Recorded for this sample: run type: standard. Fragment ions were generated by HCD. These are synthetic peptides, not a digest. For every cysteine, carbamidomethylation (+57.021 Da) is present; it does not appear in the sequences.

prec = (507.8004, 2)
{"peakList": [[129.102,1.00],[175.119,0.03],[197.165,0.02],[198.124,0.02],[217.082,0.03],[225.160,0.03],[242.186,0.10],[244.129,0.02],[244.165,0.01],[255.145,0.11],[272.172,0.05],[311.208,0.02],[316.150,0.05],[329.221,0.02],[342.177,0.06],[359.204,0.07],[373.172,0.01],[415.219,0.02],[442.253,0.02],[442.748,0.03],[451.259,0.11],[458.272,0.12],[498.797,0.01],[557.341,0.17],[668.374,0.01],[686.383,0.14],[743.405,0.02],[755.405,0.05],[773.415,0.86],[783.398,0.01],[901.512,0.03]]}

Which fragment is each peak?
175.119  y1 +R
272.172  y2 +P
359.204  y3 +S
458.272  y4 +V
557.341  y5 +V
686.383  y6 +E
773.415  y7 +S
901.512  y8 +K
451.259  y8 2+
242.186  b2 +LK
329.221  b3 +S
255.145  y2-NH3
342.177  y3-NH3
668.374  y6-H2O
755.405  y7-H2O
442.253  y8-H2O 2+
442.748  y8-NH3 2+
225.160  b2-NH3
311.208  b3-H2O
498.797  p-H2O 2+
217.082  int(SE)
316.150  int(SEV)
415.219  int(SEVV)

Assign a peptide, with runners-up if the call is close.
LKSEVVSPR
Confidence in the match: 0.99

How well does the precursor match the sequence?
Error in ppm: -0.7 (calculated m/z 507.8007).

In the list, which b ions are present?
b2 and b3.

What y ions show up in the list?
y1, y2, y3, y4, y5, y6, y7 and y8.